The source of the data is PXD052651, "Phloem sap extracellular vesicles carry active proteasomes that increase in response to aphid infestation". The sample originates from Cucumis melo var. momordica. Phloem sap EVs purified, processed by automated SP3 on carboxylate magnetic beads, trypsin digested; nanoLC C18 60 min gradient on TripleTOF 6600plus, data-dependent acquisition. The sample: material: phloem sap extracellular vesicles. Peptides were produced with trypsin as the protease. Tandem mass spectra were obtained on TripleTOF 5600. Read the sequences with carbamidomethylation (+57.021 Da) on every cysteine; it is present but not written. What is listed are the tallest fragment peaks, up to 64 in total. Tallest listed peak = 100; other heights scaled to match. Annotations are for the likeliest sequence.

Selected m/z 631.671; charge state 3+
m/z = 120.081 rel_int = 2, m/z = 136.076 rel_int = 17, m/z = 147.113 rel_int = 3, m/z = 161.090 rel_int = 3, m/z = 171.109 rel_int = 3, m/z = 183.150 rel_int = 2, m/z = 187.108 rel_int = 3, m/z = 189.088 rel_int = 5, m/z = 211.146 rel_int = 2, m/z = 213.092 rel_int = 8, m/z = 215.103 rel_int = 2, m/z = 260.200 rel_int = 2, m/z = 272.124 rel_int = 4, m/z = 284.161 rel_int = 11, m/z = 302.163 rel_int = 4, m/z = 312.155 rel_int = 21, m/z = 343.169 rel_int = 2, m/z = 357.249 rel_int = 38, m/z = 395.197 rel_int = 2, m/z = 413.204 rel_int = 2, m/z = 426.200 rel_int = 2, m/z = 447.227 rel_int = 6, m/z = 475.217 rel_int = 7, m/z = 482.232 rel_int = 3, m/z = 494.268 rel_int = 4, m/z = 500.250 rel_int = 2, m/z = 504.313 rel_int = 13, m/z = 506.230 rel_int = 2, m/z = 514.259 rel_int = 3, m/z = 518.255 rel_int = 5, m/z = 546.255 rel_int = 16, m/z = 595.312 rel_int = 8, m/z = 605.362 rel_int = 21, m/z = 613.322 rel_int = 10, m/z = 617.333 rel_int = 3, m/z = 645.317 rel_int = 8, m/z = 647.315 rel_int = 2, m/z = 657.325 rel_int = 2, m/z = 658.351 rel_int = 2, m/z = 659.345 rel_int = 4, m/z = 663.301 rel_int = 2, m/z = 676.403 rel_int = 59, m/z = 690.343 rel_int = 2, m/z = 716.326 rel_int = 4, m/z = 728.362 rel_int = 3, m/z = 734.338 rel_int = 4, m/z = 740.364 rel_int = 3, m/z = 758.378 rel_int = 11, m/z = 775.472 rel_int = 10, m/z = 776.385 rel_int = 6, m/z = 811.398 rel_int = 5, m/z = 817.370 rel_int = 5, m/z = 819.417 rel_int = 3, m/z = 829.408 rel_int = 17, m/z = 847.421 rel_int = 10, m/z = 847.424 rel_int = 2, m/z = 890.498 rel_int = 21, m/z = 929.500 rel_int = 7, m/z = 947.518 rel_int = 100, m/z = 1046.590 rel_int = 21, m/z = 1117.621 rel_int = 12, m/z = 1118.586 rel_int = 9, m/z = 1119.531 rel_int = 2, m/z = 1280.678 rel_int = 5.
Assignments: 120.081 [immonium F], 136.076 [immonium Y], 147.113 [y1], 161.090 [a2], 183.150 [int. IP-CO], 187.108 [int. DV-CO], 189.088 [b2], 211.146 [int. IP], 215.103 [int. DV], 260.200 [y2], 272.124 [int. VGD], 284.161 [b3-H2O], 312.155 [int. PDV], 357.249 [y3], 413.204 [int. SIPD], 475.217 [int. PDVY], 504.313 [y4], 514.259 [b5], 546.255 [int. PDVYA], 595.312 [b6-H2O], 605.362 [y5], 613.322 [b6], 676.403 [y6], 758.378 [b7-H2O], 775.472 [y7], 776.385 [b7], 829.408 [b8-H2O], 847.421 [b8], 890.498 [y8], 929.500 [y9-H2O], 947.518 [y9], 1046.590 [y10], 1117.621 [y11], 1280.678 [y12]
Assignment: TSIPDVYAVGDVATFPLK
Confidence: 99%
Not ruled out: none found
Mods: none
Matched intensity: 82%
Bonds covered: 14 of 17
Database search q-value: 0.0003
Protein match: monodehydroascorbate reductase (NADH) (E5676_scaffold352G003660, A0A5D3DNM4)
Position in protein: 287-304